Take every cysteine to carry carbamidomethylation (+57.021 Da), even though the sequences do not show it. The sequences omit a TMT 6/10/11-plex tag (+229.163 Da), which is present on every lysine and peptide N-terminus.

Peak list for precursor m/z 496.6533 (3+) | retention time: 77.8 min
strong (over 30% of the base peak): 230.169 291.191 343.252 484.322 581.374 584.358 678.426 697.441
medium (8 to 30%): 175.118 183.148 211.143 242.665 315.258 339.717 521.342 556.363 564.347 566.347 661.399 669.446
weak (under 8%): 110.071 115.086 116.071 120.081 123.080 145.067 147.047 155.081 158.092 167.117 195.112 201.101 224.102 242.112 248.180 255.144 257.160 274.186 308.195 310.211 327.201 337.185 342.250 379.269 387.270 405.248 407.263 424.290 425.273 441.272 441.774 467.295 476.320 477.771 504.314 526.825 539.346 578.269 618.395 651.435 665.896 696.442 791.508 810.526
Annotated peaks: 175.12 [y1 +R], 274.19 [y2 +V], 387.27 [y3 +L], 484.32 [y4 +P], 242.67 [y4++], 581.37 [y5 +P], 291.19 [y5++], 678.43 [y6 +P], 339.72 [y6++], 791.51 [y7 +I], 343.25 [b1 +I], 584.36 [b4 +PGS], 697.44 [b5 +I], 810.53 [b6 +I], 158.09 [y1-NH3], 257.16 [y2-NH3], 467.30 [y4-NH3], 564.35 [y5-NH3], 661.40 [y6-NH3], 566.35 [b4-H2O], 315.26 [a1], 556.36 [a4], 669.45 [a5], 155.08 [int. PG], 167.12 [int. PP-CO], 183.15 [int. IP-CO], 195.11 [int. PP], 211.14 [int. IP], 224.10 [int. PGS-H2O], 242.11 [int. PGS], 308.20 [int. IPP], 310.21 [int. PLV], 405.25 [int. IPPP], 407.26 [int. PPLV], 504.31 [int. PPPLV], 230.17 [whole tag]
Top candidate: IPGSIIPPPLVR
Chance of being right: 99%
Mods: only the fixed ones | Calculated monoisotopic mass: 1486.9438 Da | Precursor mass error: -3.9 ppm | Bond coverage: 9 of 11 | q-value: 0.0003 | Source protein: Transcriptional repressor p66 alpha (Gatad2a, Q8CHY6) | Organism: Mus musculus | Observed mass: 1486.938 Da | Residues whose order the peaks leave open: P2-S4

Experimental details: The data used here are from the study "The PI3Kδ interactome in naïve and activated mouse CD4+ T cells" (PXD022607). The sample was sourced from Mus musculus. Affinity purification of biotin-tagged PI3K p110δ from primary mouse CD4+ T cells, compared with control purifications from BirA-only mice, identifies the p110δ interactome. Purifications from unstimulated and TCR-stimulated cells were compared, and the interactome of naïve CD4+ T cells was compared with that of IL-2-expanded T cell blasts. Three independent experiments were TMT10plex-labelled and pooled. Experimental condition: material: CD4+ T cell blasts; extract: streptavidin affinity purification; mixed: p110δ-AviTag vs control pull-down, unstimulated vs TCR-stimulated. Protein cleavage by trypsin. Tandem mass spectra were obtained on Q Exactive Plus by means of HCD fragmentation.